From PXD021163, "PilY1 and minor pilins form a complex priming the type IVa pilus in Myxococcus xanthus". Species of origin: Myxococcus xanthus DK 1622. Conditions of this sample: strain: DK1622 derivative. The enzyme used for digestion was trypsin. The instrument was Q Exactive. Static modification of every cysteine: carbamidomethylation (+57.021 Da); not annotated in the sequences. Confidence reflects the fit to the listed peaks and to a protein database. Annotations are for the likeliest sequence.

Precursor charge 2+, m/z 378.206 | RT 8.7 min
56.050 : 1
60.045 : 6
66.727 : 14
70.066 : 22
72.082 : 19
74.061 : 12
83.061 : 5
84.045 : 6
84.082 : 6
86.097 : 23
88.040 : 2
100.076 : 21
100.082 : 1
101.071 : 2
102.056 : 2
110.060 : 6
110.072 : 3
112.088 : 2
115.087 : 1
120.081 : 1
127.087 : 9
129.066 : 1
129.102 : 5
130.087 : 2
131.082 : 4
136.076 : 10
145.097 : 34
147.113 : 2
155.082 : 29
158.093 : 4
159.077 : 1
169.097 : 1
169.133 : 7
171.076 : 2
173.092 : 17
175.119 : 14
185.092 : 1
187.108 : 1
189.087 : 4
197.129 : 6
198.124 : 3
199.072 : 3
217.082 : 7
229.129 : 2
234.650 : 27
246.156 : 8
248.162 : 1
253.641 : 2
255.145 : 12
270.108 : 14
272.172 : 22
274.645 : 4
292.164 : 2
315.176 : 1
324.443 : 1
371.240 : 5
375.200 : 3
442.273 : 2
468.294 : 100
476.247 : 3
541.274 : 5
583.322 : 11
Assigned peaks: 468.29 -> y4+, 145.10 -> a2+, 155.08 -> b2-H2O+, 234.65 -> y4++, 272.17 -> y2+, 70.07 -> imm. P, 72.08 -> imm. V, 173.09 -> b2+, 175.12 -> y1+, 270.11 -> b3-H2O+, 255.15 -> y2-NH3+, 74.06 -> imm. T, 583.32 -> y5+, 169.13 -> internal PV-CO, 217.08 -> internal TD, 197.13 -> internal PV, 371.24 -> y3+, 189.09 -> internal TD-CO, 158.09 -> y1-NH3+, 199.07 -> internal TD-H2O, 88.04 -> imm. D, 112.09 -> imm. R-NH3, 292.16 -> y5++
ID: ATDPVPR, confident
Modified residues: none
Molecular formula: C32H54N10O11
Cleavages seen: 5 of 6
Organism: Myxococcus xanthus
Residues the ladder does not order: A1-T2